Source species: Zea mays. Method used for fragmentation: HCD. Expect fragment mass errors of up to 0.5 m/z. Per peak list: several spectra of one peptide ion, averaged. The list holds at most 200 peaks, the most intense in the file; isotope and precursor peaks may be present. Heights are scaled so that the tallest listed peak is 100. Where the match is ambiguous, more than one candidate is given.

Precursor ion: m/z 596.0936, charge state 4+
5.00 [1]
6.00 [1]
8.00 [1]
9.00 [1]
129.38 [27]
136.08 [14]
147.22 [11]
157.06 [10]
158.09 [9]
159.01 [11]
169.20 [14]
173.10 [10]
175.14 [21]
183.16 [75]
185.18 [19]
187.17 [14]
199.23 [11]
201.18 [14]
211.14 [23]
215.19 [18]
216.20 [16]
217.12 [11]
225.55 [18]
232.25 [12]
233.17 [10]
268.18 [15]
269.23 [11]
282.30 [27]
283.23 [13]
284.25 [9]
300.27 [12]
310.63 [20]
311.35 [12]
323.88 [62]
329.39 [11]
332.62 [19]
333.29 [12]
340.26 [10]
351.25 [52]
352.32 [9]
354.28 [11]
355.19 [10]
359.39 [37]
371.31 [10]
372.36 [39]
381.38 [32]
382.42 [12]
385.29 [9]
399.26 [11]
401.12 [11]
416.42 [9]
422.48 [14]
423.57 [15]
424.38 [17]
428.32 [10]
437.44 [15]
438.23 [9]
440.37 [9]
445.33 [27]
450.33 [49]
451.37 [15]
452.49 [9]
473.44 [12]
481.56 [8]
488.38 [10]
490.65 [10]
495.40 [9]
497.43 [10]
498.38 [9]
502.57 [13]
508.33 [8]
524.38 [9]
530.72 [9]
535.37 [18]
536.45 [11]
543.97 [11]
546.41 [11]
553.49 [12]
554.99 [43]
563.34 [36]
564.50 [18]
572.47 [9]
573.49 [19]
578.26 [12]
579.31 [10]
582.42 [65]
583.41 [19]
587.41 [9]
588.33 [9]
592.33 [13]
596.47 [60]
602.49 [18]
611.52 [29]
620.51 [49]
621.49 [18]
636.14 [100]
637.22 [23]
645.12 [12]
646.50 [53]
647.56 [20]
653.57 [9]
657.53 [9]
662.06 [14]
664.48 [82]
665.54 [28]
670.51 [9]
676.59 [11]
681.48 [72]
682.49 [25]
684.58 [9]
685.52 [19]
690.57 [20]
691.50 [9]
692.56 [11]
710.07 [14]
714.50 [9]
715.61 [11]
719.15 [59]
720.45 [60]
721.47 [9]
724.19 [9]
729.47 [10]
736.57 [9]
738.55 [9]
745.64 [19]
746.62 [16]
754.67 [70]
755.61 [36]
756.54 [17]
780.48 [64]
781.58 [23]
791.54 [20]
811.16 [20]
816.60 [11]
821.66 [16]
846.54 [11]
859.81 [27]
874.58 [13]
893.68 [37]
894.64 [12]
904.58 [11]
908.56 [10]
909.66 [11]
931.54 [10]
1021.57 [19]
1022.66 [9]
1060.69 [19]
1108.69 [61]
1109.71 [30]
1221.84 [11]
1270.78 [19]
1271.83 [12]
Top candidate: RGHVLTPIAGGTISQLVVHNVGR
ID confidence: almost certain, 99%
Molecular formula: C104H177N35O29
Bonds covered: 19 of 22
Residues whose order the peaks leave open: R1-H3, N20-V21
Annotation: {"175.14": "y1", "215.19": "y2-NH3", "232.25": "y2", "282.30": "b5 2+", "351.25": "b3", "352.32": "b3 isotope", "381.38": "b7 2+", "428.32": "y4-NH3", "445.33": "y4", "450.33": "b4", "451.37": "b4 isotope", "546.41": "b5-NH3", "554.99": "y10 2+", "563.34": "b5", "564.50": "b5 isotope", "582.42": "y5", "583.41": "y5 isotope", "611.52": "y11 2+", "646.50": "b19 3+ or b6-H2O", "662.06": "y12 2+", "664.48": "b6", "665.54": "b6 isotope", "681.48": "y6", "682.49": "y6 isotope", "690.57": "y13 2+", "719.15": "y14 2+", "754.67": "y15 2+", "780.48": "y7", "781.58": "y7 isotope", "811.16": "y16 2+", "859.81": "y17 2+", "874.58": "b8", "893.68": "y8", "894.64": "y8 isotope", "1021.57": "y9", "1022.66": "y9 isotope", "1108.69": "y10", "1109.71": "y10 isotope", "1221.84": "y11"}